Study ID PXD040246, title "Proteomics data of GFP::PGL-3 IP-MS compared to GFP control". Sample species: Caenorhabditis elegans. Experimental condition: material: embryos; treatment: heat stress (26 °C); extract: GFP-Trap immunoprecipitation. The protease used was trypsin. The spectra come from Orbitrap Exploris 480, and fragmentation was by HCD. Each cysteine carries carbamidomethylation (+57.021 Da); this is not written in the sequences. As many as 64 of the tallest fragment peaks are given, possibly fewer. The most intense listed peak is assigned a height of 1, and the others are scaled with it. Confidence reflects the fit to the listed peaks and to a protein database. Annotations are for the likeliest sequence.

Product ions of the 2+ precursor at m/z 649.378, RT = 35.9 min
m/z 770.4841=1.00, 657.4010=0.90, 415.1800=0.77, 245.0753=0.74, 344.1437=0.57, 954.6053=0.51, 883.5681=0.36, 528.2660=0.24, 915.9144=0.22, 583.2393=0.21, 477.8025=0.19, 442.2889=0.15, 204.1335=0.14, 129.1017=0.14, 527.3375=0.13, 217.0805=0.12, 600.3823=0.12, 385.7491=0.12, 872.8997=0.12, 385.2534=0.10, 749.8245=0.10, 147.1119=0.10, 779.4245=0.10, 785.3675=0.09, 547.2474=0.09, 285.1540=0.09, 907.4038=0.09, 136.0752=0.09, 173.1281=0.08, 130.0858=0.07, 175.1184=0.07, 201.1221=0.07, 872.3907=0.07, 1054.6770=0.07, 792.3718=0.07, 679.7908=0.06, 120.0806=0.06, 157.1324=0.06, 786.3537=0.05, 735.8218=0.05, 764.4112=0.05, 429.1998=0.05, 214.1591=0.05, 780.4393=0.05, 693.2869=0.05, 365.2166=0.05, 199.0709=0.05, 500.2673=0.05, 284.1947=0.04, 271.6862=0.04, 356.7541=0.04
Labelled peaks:
y1	175.12
a2	217.08
b2	245.08
int VAI	284.19
b3	344.14
y3	385.25
y7 2+	385.75
b4	415.18
y8 2+	442.29
y9 2+	477.80
a5	500.27
y10 2+	527.34
b5	528.27
y5	600.38
y6	657.40
y7	770.48
y8	883.57
y9	954.61
Match: DEVAIIGSKPLR
ID confidence: 99%
Modified residues: none
Molecular formula: C57H100N16O18
Monoisotopic mass: 1296.7402 Da
Explained intensity: 69%
Bonds covered: 8 of 11
From protein: Small ribosomal subunit protein eS17 (rps-17, O01692)
Order not fixed by the main ion series: D1-E2, S8-K9, P10-L11